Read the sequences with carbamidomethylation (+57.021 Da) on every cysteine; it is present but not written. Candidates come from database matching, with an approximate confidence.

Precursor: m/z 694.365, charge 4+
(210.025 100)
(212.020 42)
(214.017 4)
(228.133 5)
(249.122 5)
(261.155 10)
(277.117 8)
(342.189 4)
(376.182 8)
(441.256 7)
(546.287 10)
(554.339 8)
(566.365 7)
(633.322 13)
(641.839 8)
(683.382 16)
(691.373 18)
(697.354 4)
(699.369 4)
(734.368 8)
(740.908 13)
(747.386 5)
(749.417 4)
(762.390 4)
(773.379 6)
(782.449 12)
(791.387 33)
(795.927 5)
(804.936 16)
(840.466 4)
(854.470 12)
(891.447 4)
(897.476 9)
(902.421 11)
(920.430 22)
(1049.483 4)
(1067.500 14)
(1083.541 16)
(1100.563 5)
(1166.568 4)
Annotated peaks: 261.155: y2 +NK | 376.182: y3 +D | 546.287: y5 +GI | 633.322: y6 +S | 734.368: y7 +T | 791.387: y8 +G | 920.430: y9 +E | 1067.500: y10 +F | 1166.568: y11 +V | 697.354: y13^2 +VQ | 342.189: b3 +RGQ | 441.256: b4 +V | 554.339: b5 +L | 683.382: b6 +E | 782.449: b7 +V | 897.476: b8 +D | 1083.541: b10 +GE | 641.839: b12^2 +KA | 691.373: b13^2 +V | 740.908: b14^2 +V | 804.936: b15^2 +Q | 854.470: b16^2 +V | 773.379: y8-H2O | 902.421: y9-H2O | 1049.483: y10-H2O | 795.927: b15-H2O^2 | 228.133: internal QV | 249.122: internal FE-CO | 277.117: internal FE
Putative peptide: RGQVLEVDGEKAVVQVFEGTSGIDNK - 0.99
Chemical formula: C119H196N34O42 | Intensity explained: 63%

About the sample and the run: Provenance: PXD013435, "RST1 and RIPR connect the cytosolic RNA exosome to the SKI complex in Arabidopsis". The origin of the sample is Arabidopsis thaliana. Sample details: strain: Col-0; material: flower buds. Digest: trypsin. Mass spectrometer: Q Exactive.